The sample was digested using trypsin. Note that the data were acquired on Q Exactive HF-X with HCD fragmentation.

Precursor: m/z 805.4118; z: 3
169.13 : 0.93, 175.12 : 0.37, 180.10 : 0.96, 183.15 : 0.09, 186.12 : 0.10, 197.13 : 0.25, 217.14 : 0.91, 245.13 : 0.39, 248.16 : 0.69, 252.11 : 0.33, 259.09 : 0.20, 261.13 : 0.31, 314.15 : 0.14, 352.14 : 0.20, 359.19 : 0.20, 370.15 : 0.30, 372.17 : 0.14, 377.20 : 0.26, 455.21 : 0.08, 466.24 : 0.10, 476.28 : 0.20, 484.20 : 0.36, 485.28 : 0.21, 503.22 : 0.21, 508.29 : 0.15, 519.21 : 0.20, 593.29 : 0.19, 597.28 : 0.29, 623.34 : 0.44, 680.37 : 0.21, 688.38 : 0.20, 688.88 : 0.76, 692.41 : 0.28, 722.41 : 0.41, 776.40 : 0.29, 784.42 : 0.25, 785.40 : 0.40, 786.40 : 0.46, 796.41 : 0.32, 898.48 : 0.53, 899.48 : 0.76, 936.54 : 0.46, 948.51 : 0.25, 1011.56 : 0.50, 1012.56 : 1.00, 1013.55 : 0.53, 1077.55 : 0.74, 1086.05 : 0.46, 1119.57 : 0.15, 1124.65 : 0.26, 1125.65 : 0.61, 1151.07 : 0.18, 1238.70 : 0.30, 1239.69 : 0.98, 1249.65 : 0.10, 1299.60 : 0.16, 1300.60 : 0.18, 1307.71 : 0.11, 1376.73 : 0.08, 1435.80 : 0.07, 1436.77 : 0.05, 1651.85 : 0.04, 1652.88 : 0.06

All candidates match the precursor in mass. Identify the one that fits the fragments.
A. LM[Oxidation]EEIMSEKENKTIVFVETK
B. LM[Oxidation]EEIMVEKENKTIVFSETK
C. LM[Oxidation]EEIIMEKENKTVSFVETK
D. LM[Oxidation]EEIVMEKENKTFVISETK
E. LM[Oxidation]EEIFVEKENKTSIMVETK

Choose A, LM[Oxidation]EEIMSEKENKTIVFVETK. How many b and y ions does each candidate match? 13 for A, 7 for B, 9 for C, 7 for D and 8 for E.

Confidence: 95%
Peak assignments:
* 248.16 = y2
* 377.20 = y3
* 476.28 = y4
* 623.34 = y5
* 722.41 = y6
* 936.54 = y8
* 1307.71 = y11
* 1435.80 = y12
* 948.51 = y16²⁺
* 1077.55 = y18²⁺
* 1151.07 = y19²⁺
* 261.13 = b2
* 519.21 = b4
* 359.19 = y3-H2O
* 180.10 = y3-H2O²⁺
* 197.13 = b2-CH4SO
* 455.21 = b4-CH4SO
* 372.17 = internal EEI
* 503.22 = internal EEIM